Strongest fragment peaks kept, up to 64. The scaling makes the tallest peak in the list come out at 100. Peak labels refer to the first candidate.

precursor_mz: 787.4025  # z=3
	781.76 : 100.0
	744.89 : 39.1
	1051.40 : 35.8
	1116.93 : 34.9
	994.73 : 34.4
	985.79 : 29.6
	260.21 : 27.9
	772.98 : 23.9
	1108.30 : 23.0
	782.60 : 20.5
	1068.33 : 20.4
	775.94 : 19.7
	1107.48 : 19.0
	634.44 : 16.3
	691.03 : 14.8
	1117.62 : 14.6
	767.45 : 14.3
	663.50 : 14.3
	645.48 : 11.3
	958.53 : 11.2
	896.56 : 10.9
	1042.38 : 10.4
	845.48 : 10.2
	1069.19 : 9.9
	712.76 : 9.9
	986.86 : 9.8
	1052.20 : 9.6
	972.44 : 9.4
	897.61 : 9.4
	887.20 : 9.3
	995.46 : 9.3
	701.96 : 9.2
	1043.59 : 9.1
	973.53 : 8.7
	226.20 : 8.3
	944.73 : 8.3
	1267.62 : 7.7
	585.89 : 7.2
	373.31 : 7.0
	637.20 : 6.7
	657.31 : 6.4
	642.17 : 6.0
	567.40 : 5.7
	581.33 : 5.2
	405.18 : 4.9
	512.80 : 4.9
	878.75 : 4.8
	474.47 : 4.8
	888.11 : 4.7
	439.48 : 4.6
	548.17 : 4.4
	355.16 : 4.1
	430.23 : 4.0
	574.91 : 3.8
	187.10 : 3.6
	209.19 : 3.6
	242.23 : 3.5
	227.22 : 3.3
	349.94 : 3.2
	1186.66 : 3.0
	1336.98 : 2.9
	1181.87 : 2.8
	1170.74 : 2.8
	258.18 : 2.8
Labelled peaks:
- 209.19: b(2)-NH3+
- 226.20: b(2)+
- 242.23: y(2)-H2O+
- 260.21: y(2)+
- 405.18: b(7)++
- 430.23: b(4)+
- 474.47: y(4)+
- 512.80: b(9)++
- 567.40: b(5)+
- 645.48: b(11)++
- 701.96: b(12)++
- 712.76: y(18)+++
- 744.89: y(19)+++
- 767.45: y(13)-H2O++
- 781.76: prec-H2O+++
- 845.48: y(7)+
- 887.20: b(15)++
- 896.56: b(8)+
- 958.53: y(8)+
- 994.73: y(17)++ or b(17)++
- 1051.40: b(18)++
- 1068.33: y(18)++
- 1107.48: b(19)++ or y(19)-H2O++
- 1116.93: y(19)++
Assignment: KPFGHNQSQQDILQENTILK plus a sodium ion in place of a proton (+21.982 Da), site not determined, 90%

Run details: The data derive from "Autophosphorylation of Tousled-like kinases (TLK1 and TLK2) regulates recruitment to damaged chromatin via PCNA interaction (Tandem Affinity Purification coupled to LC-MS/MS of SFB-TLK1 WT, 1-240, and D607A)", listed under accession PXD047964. This one is from Homo sapiens. Conditions of this sample: strain: HEK293T; material: cells; treatment: tandem affinity purification with SFB-TLK1 bait; extract: streptavidin and S-protein affinity purified complexes. Proteins were proteolysed with trypsin. Data were collected on Orbitrap Fusion Lumos. The fragment scans are low resolution (about ±0.5 m/z).